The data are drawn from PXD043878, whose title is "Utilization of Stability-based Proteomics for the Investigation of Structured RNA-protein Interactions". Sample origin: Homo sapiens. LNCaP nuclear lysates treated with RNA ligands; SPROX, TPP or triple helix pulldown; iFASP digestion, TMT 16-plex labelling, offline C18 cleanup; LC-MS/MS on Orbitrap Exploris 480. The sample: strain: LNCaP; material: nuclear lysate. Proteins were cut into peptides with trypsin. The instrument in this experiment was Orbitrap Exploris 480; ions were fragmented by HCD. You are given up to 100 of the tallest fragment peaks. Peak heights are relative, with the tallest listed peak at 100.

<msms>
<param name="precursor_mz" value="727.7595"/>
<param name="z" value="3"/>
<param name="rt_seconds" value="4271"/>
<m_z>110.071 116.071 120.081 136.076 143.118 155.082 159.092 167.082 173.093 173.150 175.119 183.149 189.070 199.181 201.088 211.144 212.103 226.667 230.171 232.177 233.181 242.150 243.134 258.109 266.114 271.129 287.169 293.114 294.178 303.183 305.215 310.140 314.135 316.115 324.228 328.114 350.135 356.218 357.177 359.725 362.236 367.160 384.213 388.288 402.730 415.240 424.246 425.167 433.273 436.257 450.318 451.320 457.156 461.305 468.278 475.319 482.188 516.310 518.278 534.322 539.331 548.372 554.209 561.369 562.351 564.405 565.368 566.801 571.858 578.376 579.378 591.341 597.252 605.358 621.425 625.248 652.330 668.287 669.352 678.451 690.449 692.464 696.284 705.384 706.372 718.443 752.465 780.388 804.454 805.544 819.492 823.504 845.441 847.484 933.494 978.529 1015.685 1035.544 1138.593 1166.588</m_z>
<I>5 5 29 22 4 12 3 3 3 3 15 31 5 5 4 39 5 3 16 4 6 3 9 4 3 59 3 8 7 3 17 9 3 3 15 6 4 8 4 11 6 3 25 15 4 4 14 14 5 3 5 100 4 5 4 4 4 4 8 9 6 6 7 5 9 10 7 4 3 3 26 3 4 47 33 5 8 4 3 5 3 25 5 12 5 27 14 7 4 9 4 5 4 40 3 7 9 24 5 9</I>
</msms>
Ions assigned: 305.215 [cleaved tag]; 324.228 [int(PLL)]; 362.236 [b(1)+]; 433.273 [b(2)+]; 451.320 [y(1)+]; 516.310 [b(3)-H2O+]; 534.322 [b(3)+]; 561.369 [y(2)-H2O+]; 562.351 [y(2)-NH3+]; 565.368 [int(PLLLQ)]; 579.378 [y(2)+]; 605.358 [b(4)+]; 690.449 [a(5)+]; 692.464 [y(3)+]; 718.443 [b(5)+]; 805.544 [y(4)+]; 819.492 [a(6)+]; 847.484 [b(6)+]; 978.529 [b(7)+]; 1015.685 [y(6)+]; 1035.544 [b(8)+]; 1138.593 [a(9)+]; 1166.588 [b(9)+]
Proposed peptides:
#1 [TMTpro]-GATALEMGMPLLLQK[TMTpro]: 99%
Modified residues: a TMTpro tag on the N-terminus and a TMTpro tag on K15 | Mass error: +0.4 ppm | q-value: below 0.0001 | Protein match: Telomere-associated protein RIF1 (RIF1, Q5UIP0) | Residues: 203-217 | Neutral mass: 2180.257 Da